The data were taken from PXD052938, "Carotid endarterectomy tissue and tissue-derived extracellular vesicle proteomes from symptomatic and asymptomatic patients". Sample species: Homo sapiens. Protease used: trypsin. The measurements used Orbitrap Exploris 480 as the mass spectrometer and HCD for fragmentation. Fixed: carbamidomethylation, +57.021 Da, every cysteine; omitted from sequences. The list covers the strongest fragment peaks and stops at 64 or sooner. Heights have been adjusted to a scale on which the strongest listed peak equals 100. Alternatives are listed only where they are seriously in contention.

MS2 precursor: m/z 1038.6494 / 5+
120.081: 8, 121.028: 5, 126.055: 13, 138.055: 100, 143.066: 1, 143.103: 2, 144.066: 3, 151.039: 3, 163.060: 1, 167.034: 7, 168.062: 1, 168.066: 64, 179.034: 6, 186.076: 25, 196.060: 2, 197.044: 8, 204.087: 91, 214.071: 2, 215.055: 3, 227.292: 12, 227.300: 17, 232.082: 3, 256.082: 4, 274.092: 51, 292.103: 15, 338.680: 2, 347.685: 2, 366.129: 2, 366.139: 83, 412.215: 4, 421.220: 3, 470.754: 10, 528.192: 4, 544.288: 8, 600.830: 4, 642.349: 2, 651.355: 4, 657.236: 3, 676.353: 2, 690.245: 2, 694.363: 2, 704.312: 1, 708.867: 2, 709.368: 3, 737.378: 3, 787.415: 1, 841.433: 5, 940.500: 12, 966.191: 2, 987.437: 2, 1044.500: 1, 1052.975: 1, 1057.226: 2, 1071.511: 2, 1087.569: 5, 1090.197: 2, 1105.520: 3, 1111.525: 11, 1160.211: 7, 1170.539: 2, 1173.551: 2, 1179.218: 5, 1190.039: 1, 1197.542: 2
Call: RHAELSFVFLTDGVTGN[+2059.7349]DSLHESAHSM[+15.9949]R, probability 90%
PTMs: an N-glycan of composition HexNAc4Hex5Fuc1NeuAc1 on N17 and oxidation on M27
Molecular formula: C212H334N46O102S
Calculated mass: 5188.2083 Da
Mass error: +0.4 ppm
Share of listed intensity explained: 83%
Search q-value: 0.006
From protein: Collagen alpha-2(VI) chain (COL6A2, P12110)
Location: 938-965
Observed mass: 5188.211 Da
Order not shown by the fragments: R1-S6, V14-D18, S19-E22, S23-R28
Matched peaks:
mz,ion
120.081,imm. F
138.055,ox HexNAc fragment
144.066,ox HexNAc fragment
168.066,ox HexNAc-2H2O
186.076,ox HexNAc-H2O
204.087,ox HexNAc
274.092,ox NeuAc-H2O
292.103,ox NeuAc
338.680,b6-H2O++
347.685,b6++
366.139,ox HexHexNAc
412.215,b7-H2O++
421.220,b7++
470.754,b8++
528.192,ox Hex2HexNAc
544.288,b9++
600.830,b10++
642.349,b11-H2O++
651.355,b11++
657.236,ox HexHexNAcNeuAc
676.353,b6-H2O
694.363,b6
704.312,y6
708.867,b12++
709.368,b12++ iso1
737.378,b13++
841.433,b7
940.500,b8
1087.569,b9
1111.525,Y1+++
1160.211,Y1+Fuc+++
1170.539,y10
1179.218,Y2+++